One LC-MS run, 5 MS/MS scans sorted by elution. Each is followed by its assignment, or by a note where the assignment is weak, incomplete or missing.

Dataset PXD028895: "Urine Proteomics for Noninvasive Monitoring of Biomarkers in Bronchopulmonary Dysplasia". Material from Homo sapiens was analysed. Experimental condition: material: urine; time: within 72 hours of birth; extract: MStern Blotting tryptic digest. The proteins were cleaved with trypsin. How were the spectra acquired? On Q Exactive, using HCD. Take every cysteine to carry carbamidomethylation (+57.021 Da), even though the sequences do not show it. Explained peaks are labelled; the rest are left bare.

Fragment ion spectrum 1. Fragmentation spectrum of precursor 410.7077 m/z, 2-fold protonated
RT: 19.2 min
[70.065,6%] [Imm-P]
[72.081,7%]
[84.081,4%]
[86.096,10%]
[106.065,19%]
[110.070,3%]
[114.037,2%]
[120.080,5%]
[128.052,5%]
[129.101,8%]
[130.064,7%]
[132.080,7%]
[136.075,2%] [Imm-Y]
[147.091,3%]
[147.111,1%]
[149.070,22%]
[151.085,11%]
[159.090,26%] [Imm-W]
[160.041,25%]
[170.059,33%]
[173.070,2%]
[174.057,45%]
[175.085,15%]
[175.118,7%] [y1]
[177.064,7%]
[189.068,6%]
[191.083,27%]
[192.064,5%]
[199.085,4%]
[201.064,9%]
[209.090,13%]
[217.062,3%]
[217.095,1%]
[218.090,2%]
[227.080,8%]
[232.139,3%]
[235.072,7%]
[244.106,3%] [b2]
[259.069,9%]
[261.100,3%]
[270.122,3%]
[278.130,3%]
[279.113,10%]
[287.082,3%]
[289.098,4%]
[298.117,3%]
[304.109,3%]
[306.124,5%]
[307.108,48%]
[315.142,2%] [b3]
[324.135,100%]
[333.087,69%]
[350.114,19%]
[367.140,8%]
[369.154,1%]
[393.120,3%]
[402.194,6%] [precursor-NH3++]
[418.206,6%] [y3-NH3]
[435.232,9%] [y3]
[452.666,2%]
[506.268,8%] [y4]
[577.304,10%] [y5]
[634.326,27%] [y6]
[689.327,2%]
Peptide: WGAAPYR - very strong
Species: Homo sapiens

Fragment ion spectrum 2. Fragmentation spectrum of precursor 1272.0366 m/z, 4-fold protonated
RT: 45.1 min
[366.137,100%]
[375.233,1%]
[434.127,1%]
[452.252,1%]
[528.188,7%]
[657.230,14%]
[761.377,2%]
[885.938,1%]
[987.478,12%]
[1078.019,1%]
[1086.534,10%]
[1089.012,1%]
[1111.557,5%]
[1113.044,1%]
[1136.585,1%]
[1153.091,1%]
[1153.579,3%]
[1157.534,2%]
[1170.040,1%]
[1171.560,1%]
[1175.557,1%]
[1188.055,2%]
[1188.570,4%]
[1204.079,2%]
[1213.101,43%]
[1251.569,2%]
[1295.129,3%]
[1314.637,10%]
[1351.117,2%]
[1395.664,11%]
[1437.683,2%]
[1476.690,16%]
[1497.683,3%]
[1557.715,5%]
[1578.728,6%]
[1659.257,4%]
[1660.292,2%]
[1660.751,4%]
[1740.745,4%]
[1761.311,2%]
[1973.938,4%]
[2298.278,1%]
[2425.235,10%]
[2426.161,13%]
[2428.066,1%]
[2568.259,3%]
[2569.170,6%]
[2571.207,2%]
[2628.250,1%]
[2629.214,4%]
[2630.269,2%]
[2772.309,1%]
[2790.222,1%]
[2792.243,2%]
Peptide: unknown

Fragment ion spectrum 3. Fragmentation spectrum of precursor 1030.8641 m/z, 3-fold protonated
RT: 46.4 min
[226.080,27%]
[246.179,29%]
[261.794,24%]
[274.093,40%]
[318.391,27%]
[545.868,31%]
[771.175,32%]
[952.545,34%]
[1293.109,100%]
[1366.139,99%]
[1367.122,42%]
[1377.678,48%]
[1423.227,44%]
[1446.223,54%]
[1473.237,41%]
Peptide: no reliable match

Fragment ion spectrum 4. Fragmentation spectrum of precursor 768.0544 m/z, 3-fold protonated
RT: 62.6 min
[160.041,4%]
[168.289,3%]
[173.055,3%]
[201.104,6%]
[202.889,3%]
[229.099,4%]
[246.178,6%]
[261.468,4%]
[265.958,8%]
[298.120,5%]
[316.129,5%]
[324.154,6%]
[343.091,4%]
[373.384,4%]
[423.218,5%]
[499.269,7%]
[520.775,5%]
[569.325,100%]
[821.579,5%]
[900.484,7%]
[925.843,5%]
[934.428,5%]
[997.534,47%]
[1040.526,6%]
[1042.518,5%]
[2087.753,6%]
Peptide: no confident match

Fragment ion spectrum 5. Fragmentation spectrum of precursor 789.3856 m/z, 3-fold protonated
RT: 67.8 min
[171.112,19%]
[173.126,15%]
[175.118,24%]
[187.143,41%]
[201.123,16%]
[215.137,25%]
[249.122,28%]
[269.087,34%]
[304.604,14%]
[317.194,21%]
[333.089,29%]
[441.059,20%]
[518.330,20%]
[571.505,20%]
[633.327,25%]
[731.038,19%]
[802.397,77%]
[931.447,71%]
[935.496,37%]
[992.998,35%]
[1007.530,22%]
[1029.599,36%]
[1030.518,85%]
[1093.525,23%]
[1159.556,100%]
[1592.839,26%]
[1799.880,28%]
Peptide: no peptide assigned